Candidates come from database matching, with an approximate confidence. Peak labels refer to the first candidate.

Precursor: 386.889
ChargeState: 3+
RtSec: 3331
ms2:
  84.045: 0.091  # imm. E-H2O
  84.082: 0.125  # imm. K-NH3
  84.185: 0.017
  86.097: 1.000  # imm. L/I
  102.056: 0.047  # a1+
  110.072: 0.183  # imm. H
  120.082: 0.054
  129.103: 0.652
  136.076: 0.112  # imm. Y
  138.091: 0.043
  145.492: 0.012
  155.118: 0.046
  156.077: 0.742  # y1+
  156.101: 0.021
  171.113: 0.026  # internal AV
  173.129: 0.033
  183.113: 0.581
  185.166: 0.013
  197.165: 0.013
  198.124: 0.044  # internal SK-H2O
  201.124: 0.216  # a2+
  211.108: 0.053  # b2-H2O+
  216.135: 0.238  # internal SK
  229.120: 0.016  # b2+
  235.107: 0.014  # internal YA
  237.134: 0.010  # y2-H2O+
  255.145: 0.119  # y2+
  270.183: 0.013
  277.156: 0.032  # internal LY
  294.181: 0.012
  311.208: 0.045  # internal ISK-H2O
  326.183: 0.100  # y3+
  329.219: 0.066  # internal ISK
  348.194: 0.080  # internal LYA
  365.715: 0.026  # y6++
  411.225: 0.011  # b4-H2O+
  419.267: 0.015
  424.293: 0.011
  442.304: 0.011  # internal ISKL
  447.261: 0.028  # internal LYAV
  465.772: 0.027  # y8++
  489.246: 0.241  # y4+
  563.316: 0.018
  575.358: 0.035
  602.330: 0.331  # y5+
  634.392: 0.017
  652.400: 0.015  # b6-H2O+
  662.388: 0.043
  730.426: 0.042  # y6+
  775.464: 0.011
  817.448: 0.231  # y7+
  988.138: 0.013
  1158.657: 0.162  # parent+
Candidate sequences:
- EVISKLYAVH	99%
Modifications: none
Calculated mass: 1157.6445 Da
Matched intensity: 73%
Backbone bonds with an ion: 8 of 9
Protein: T-complex protein 1 subunit theta (CCT8, P50990)
Taxon: Homo sapiens

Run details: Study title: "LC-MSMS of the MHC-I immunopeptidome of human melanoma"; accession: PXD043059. The analysed material came from Homo sapiens. Sample details: extract: MHC class I immunoprecipitated peptides. Undigested sample; no protease applied. Spectra were acquired on orbitrap.